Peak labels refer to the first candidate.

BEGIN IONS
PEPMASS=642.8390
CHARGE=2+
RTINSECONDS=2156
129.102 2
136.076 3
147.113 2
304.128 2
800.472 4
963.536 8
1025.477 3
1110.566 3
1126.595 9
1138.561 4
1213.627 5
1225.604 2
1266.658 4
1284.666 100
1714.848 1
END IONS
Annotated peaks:
mz,ion
147.113,y1
800.472,y9
963.536,y10
1126.595,y11
1213.627,y12
1025.477,b11
1138.561,b12
129.102,y1-H2O
304.128,b3-H2O
1110.566,a12
1284.666,p
136.076,imm Y
Proposed peptide: ASYYGGRGVGGIK, secure, 99%
PTMs: none; Formula: C57H89N17O17; Precursor mass error: +0.9 ppm; Bonds covered: 6 of 12; Observed mass: 1283.663 Da; Stretches of unproven order: G5-G11

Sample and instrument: The sample was sourced from Homo sapiens. No enzymatic digestion preceded the measurement of these peptides. The data come from Orbitrap Fusion Lumos.